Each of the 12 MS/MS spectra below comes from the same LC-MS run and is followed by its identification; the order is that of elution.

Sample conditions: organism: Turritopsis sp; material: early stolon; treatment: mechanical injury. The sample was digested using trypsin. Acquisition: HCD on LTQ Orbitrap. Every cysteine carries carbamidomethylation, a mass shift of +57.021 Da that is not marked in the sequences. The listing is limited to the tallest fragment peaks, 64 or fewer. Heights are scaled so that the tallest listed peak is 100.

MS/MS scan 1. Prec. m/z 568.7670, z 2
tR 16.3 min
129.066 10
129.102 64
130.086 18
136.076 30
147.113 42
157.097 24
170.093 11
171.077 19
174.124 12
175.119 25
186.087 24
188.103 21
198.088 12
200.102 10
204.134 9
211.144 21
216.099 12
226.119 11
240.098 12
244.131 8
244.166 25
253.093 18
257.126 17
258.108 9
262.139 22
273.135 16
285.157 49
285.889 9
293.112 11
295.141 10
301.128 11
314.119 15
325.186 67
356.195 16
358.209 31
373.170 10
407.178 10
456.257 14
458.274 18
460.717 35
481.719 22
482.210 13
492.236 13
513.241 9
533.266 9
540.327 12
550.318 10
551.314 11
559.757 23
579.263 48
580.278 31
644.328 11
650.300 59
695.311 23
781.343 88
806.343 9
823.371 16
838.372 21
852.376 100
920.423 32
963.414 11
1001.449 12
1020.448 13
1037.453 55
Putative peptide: VGQAMASTEDK
Confidence: high, 99%
Elemental formula: C45H77N13O19S
Precursor error: +1.3 ppm
Precursor neutral mass: 1135.519 Da
Annotated peaks: y8 (852.376) | y7 (781.343) | a2 (129.102) | y6 (650.300) | y10 (1037.453) | b3 (285.157) | y5 (579.263) | y1 (147.113) | b2 (157.097) | internal GQ (186.087) | p-H2O^2 (559.757) | y2 (262.139) | y9-H2O^2 (481.719) | y1-NH3 (130.086) | internal GQA (257.126) | b4 (356.195) | y9-NH3^2 (482.210) | y4 (492.236) | y10-NH3 (1020.448) | y9-NH3 (963.414) | y3-H2O (373.170) | internal QA (200.102) | y2-H2O (244.131)

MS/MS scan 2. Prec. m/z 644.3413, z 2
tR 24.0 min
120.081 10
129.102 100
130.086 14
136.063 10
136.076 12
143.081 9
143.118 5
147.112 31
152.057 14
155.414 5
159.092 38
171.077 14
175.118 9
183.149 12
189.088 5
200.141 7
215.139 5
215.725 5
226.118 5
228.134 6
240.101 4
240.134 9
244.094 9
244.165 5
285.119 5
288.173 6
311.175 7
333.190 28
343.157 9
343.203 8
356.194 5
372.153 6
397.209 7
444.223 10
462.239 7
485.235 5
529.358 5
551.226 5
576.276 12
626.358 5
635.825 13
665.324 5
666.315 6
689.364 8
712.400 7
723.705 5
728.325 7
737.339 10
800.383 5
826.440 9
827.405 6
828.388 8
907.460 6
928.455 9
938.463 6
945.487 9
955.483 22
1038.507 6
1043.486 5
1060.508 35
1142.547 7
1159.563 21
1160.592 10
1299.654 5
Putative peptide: KVDQQINEWK
Confidence: high, 99%
Elemental formula: C57H90N16O18
Precursor error: +4.8 ppm
Precursor neutral mass: 1286.668 Da
Annotated peaks: y1-H2O (129.102) | Imm-W (159.092) | y8 (1060.508) | y1 (147.112) | y2 (333.190) | b8 (955.483) | y9 (1159.563) | y1-NH3 (130.086) | p-NH3^2 (635.825) | y4 (576.276) | y3-H2O (444.223) | internal DQ (244.094) | y7 (945.487) | b7 (826.440) | y7-NH3 (928.455) | b3 (343.203) | y5 (689.364) | y9-NH3 (1142.547) | internal IN-CO (200.141) | b6 (712.400) | y3 (462.239) | b8-NH3 (938.463) | internal DQQ (372.153) | internal IN (228.134) | y8-NH3 (1043.486) | internal QIN (356.194) | internal DQQI (485.235) | y6-NH3 (800.383)

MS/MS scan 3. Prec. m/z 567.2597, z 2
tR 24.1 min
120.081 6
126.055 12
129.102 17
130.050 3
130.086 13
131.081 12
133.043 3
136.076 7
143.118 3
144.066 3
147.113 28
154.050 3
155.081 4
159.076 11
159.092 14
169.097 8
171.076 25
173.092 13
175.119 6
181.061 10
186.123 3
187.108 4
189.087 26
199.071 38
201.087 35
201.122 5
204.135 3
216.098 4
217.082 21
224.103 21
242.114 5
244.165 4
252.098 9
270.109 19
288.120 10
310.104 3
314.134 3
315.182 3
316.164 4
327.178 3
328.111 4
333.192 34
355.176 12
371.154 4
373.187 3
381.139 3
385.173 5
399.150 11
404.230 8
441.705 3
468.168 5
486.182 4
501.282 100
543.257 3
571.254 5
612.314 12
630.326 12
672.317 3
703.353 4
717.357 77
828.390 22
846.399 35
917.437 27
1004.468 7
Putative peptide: ESAESEPAWK
Confidence: high, 99%
Elemental formula: C49H72N12O19
Precursor error: +1.0 ppm
Precursor neutral mass: 1132.505 Da
Annotated peaks: y4 (501.282) | y6 (717.357) | b2-H2O (199.071) | y7 (846.399) | internal AE (201.087) | y2 (333.192) | y1 (147.113) | y8 (917.437) | a2 (189.087) | y7-H2O (828.390) | b2 (217.082) | b3-H2O (270.109) | y1-H2O (129.102) | Imm-W (159.092) | internal AE-CO (173.092) | y1-NH3 (130.086) | internal SA-CO (131.081) | internal PAW (355.176) | y5-H2O (612.314) | y5 (630.326) | internal SA (159.076) | b4-H2O (399.150) | b3 (288.120) | internal PA (169.097) | y3 (404.230) | y9 (1004.468) | internal SEPA (385.173) | b5-H2O (486.182) | y2-NH3 (316.164) | internal SEP (314.134) | y2-H2O (315.182)

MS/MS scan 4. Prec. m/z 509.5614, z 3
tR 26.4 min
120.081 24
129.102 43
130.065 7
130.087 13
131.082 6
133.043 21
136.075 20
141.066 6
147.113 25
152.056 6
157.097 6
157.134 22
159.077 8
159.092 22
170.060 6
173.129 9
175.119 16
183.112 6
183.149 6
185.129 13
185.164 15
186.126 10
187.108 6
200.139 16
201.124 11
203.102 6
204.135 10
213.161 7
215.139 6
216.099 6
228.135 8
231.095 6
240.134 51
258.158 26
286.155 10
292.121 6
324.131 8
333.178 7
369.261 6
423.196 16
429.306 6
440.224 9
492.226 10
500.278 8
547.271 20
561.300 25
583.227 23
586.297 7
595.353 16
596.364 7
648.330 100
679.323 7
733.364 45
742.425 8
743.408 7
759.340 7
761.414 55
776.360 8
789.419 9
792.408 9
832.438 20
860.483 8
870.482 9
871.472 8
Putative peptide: HGEVCPAQWEEGK
Confidence: high, 99%
Elemental formula: C65H95N19O22S
Precursor error: +0.3 ppm
Precursor neutral mass: 1525.662 Da
Annotated peaks: y1-H2O (129.102) | y1 (147.113) | b5 (583.227) | Imm-W (159.092) | Imm-C(cam) (133.043) | b4 (423.196) | y1-NH3 (130.087) | y2-H2O (186.126) | y2 (204.135) | b3 (324.131) | y6 (776.360) | y6-NH3 (759.340) | y3 (333.178) | b5^2 (292.121) | y2-NH3 (187.108)

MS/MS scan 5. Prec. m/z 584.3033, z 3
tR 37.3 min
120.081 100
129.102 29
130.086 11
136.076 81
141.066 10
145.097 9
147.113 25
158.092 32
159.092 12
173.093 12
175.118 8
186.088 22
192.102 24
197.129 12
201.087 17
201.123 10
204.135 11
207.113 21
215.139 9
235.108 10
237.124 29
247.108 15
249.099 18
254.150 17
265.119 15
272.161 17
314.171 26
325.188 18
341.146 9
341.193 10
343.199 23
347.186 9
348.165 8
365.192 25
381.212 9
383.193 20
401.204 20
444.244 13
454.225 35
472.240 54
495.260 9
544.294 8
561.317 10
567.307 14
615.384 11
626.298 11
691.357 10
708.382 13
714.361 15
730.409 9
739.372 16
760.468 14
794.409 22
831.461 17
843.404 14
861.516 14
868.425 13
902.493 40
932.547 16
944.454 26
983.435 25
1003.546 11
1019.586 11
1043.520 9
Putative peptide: QHVPVFVTEEMIGHK
Confidence: high, 99%
Elemental formula: C79H123N21O22S
Precursor error: +0.5 ppm
Precursor neutral mass: 1749.888 Da
Annotated peaks: Imm-F (120.081) | y1-H2O (129.102) | y8 (944.454) | b3 (365.192) | y1 (147.113) | b2-NH3 (249.099) | y6 (714.361) | y7 (843.404) | b6 (708.382) | y1-NH3 (130.086) | b5 (561.317) | b6-NH3 (691.357) | y3 (341.193) | b3-H2O (347.186) | y9 (1043.520) | b3-NH3 (348.165)

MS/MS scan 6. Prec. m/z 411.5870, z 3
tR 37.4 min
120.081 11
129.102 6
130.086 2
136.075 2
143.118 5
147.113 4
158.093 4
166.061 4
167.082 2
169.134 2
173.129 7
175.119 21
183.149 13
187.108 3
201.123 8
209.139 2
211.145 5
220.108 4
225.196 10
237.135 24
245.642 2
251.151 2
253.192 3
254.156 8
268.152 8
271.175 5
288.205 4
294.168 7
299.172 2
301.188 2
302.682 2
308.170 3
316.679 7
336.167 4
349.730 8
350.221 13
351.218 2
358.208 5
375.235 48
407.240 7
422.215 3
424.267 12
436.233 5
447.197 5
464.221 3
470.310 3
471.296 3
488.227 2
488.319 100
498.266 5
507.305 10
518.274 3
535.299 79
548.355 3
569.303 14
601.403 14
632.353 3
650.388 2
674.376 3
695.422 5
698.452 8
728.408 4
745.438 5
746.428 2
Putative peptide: VHIGQPLISIR
Confidence: high, 99%
Elemental formula: C56H97N17O14
Precursor error: -0.7 ppm
Precursor neutral mass: 1231.739 Da
Annotated peaks: y4 (488.319) | b5 (535.299) | y3 (375.235) | b2 (237.135) | y1 (175.119) | y5 (601.403) | internal PL-CO (183.149) | b3 (350.221) | a5 (507.305) | y6 (698.452) | b5^2 (268.152) | y6^2 (349.730) | internal IS (201.123) | internal IS-CO (173.129) | b4 (407.240) | b6^2 (316.679) | y2-NH3 (271.175) | internal PL (211.145) | internal HIGQ (436.233) | b7 (745.438) | y3-NH3 (358.208) | y1-NH3 (158.093) | y2 (288.205) | b7-NH3 (728.408) | y4-H2O (470.310) | y4-NH3 (471.296) | b5-NH3 (518.274) | b6-NH3^2 (308.170) | b6 (632.353) | a2 (209.139) | internal HI (251.151) | internal IGQ (299.172)

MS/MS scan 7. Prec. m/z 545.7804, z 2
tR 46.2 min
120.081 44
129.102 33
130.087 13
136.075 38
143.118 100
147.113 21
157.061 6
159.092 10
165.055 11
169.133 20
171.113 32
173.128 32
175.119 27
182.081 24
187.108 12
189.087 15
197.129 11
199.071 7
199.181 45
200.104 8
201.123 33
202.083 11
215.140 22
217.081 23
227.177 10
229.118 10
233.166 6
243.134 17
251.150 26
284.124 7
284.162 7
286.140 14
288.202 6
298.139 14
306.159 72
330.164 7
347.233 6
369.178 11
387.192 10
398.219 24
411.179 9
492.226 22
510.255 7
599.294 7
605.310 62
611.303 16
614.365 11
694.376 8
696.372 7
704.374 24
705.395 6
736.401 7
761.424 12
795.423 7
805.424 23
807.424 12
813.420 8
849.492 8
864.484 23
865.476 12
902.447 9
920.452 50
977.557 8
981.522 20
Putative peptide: GIDTVLADMR
Confidence: high, 99%
Elemental formula: C45H79N13O16S
Precursor error: -2.4 ppm
Precursor neutral mass: 1089.546 Da
Annotated peaks: a2 (143.118) | y2 (306.159) | y5 (605.310) | y8 (920.452) | b2 (171.113) | y1 (175.119) | y6 (704.374) | y7 (805.424) | y4 (492.226) | b3 (286.140) | b4-H2O (369.178) | b4 (387.192) | y8-H2O (902.447) | internal IDT (330.164)

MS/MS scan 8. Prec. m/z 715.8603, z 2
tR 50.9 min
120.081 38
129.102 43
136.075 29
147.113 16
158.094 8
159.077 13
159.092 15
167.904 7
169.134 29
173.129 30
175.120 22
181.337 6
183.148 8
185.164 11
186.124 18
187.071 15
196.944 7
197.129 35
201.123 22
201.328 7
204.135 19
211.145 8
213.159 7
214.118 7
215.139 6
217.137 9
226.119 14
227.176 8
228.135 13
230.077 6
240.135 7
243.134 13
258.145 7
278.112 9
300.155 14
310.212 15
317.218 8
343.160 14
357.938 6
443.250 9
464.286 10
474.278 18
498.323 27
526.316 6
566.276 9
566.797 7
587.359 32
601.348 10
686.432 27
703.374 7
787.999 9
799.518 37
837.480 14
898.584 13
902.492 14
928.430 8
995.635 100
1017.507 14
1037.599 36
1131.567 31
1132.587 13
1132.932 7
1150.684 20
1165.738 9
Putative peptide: DAINDMGLHFLGK
Confidence: high, 99%
Elemental formula: C63H99N17O19S
Precursor error: +2.6 ppm
Precursor neutral mass: 1429.706 Da
Annotated peaks: y1-H2O (129.102) | Imm-F (120.081) | y10 (1131.567) | y2 (204.135) | y2-H2O (186.124) | y1 (147.113) | b2 (187.071) | y9 (1017.507) | internal IND (343.160) | b3 (300.155) | y8 (902.492) | a2 (159.077) | y5 (601.348) | y4 (464.286) | y10^2 (566.276) | y3 (317.218)

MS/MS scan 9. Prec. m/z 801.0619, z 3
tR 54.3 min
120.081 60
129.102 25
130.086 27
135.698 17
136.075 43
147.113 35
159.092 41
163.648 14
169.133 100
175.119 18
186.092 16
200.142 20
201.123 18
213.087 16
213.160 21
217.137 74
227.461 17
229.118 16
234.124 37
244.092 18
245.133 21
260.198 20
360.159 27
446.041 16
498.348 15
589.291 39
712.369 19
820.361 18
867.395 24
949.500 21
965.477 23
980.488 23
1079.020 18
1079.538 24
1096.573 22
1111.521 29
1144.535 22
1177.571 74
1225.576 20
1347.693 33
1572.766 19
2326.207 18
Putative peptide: LMDIDSEHLGIPDQDYDAIIK
Confidence: fairly high, 90%
Elemental formula: C105H165N25O37S
Precursor error: +5.0 ppm
Precursor neutral mass: 2400.164 Da
Annotated peaks: a2 (217.137) | y10 (1177.571) | Imm-Y (136.075) | y10^2 (589.291) | y1 (147.113) | y12 (1347.693) | b10 (1111.521) | y1-NH3 (130.086) | b3 (360.159) | y1-H2O (129.102) | y8 (965.477) | y20^2 (1144.535) | b2 (245.133) | y2 (260.198) | y19^2 (1079.020) | internal DQ (244.092) | internal DI-CO (201.123) | internal DI (229.118) | internal PD (213.087)

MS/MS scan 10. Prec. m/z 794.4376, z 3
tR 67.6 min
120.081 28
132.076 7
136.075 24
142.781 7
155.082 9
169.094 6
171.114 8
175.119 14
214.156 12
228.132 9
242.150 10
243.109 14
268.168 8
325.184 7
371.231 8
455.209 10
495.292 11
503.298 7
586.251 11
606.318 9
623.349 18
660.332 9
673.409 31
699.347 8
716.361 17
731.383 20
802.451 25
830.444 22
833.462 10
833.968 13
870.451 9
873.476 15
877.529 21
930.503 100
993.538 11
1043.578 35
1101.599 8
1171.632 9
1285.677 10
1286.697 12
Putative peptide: QLTEMLPGILNQLGAEGLTNLR
Confidence: high, 99%
Elemental formula: C103H177N29O33S
Precursor error: +5.3 ppm
Precursor neutral mass: 2380.291 Da
Annotated peaks: y9 (930.503) | y10 (1043.578) | y6 (673.409) | y7 (802.451) | internal PGILNQ (623.349) | b6 (716.361) | y8 (873.476) | y1 (175.119) | internal NQ (243.109) | y16^2+i (833.968) | a2 (214.156) | b5-NH3 (586.251) | internal PGILN (495.292) | b2 (242.150) | y12 (1285.677) | b4-NH3 (455.209) | y16^2 (833.462) | y11 (1171.632) | internal PG (155.082) | b8 (870.451) | internal LPG (268.168) | internal GI (171.114) | b6-NH3 (699.347) | y4 (503.298) | b3-H2O (325.184)

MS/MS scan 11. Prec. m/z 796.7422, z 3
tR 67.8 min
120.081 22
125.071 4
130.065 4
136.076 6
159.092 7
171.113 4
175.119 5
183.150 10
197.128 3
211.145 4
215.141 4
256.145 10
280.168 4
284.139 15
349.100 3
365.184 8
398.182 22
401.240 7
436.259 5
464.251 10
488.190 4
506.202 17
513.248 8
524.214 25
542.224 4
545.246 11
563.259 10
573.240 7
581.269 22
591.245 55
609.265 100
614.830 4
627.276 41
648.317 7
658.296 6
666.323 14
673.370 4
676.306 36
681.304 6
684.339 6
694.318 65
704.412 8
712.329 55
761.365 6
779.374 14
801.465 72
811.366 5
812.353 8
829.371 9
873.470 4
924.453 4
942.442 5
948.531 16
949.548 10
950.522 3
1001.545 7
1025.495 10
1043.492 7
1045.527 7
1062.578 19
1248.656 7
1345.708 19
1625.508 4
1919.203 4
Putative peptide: QPVGVCGMITPWNFPLAMITR
Confidence: fairly high, 90%
Elemental formula: C108H170N28O27S3
Precursor error: +4.0 ppm
Precursor neutral mass: 2387.205 Da
Annotated peaks: y7 (801.465) | internal PWN (398.182) | Imm-F (120.081) | y11 (1345.708) | y9 (1062.578) | y8 (948.531) | internal PWNF (545.246) | b5-NH3 (464.251) | b10-H2O (1025.495) | b8 (829.371) | b4-NH3 (365.184) | y6 (704.412) | internal PVGVC (513.248) | y7^2 (401.240) | b10 (1043.492) | y10 (1248.656) | Imm-W (159.092) | b7-NH3 (681.304) | y1 (175.119) | b8-H2O (811.366) | b9-H2O (924.453) | internal CGM (349.100)

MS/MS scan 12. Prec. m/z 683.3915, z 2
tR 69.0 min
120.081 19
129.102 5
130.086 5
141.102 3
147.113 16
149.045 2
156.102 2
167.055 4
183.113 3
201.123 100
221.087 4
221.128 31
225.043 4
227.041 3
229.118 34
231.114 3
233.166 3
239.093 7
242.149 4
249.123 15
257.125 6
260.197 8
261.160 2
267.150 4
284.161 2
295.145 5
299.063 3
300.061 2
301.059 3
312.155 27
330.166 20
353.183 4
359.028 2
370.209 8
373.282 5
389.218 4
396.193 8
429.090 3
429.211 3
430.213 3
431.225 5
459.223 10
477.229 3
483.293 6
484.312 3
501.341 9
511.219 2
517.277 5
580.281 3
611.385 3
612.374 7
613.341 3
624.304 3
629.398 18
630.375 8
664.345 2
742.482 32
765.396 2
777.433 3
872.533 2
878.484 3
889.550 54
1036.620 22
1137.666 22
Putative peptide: DITFFIQQLLK
Confidence: high, 99%
Elemental formula: C66H104N14O17
Precursor error: -1.4 ppm
Precursor neutral mass: 1364.768 Da
Annotated peaks: a2 (201.123) | y7 (889.550) | b2 (229.118) | y6 (742.482) | internal TF-CO (221.128) | b3-H2O (312.155) | y8 (1036.620) | y9 (1137.666) | b3 (330.166) | Imm-F (120.081) | y5 (629.398) | y1 (147.113) | internal TF (249.123) | b4-H2O (459.223) | y4 (501.341) | internal IQQ (370.209) | y2 (260.197) | internal TFF (396.193) | y5-NH3 (612.374) | internal QQ (257.125) | internal IQQL (483.293) | internal FIQQ (517.277) | internal FF (295.145) | y1-H2O (129.102) | y1-NH3 (130.086) | y3 (373.282) | internal FF-CO (267.150) | internal IQ (242.149) | internal FIQ (389.218) | b4 (477.229) | y4-NH3 (484.312) | b5 (624.304) | internal TF-H2O (231.114) | internal FI-CO (233.166) | internal FI (261.160)